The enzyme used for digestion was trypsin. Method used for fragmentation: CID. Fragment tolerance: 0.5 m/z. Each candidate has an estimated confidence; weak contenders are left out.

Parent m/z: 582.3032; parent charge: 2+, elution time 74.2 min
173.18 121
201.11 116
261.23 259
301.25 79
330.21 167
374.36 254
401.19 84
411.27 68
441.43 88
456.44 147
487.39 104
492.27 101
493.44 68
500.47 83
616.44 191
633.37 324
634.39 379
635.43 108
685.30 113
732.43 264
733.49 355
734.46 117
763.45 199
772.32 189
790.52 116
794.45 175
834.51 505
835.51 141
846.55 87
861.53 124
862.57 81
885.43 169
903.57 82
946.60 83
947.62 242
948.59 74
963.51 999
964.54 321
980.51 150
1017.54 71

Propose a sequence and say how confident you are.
{"SIEAM[+15.9949]ELINK": "99%"}

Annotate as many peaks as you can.
963.51 is y(8), 834.51 is y(7), 964.54 is y(8) iso1, 261.23 is y(2), 374.36 is y(3), 763.45 is y(6), 616.44 is y(5), 772.32 is b(7)-H2O, 885.43 is b(8)-H2O, 330.21 is b(3), 835.51 is y(7) iso1, 173.18 is a(2), 790.52 is b(7), 201.11 is b(2), 487.39 is y(4), 401.19 is b(4), 946.60 is y(8)-NH3, 903.57 is b(8), 1017.54 is b(9)

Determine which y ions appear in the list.
y2, y3, y4, y5, y6, y7 and y8.